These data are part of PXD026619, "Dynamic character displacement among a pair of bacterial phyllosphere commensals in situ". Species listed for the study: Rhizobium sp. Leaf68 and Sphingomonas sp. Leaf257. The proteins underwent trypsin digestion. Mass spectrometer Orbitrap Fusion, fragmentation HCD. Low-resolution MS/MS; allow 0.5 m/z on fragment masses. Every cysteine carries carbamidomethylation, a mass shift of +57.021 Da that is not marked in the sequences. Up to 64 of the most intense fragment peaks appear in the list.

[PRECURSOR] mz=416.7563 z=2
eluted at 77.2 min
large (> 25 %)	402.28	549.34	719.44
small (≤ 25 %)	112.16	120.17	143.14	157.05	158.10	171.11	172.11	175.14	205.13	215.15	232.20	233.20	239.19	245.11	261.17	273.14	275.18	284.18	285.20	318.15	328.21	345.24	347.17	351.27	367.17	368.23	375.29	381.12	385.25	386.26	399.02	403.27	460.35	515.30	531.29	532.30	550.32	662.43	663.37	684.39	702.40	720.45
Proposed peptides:
1) IGIFGLGR (99%)
Mods: none
Chemical formula: C39H65N11O9
Monoisotopic mass: 831.4967 Da
Cleavages seen: 7 of 7
Order not shown by the fragments: none
Annotation:
* 120.17 = imm F
* 143.14 = a2+
* 158.10 = y1-NH3+
* 171.11 = b2+
* 175.14 = y1+
* 215.15 = y2-NH3+
* 232.20 = y2+
* 275.18 = y5++
* 284.18 = b3+
* 328.21 = y3-NH3+
* 345.24 = y3+
* 385.25 = y4-NH3+
* 386.26 = y4-NH3+ M+1
* 402.28 = y4+
* 532.30 = y5-NH3+
* 549.34 = y5+
* 550.32 = y5+ M+1
* 662.43 = y6+
* 663.37 = y6+ M+1
* 719.44 = y7+
* 720.45 = y7+ M+1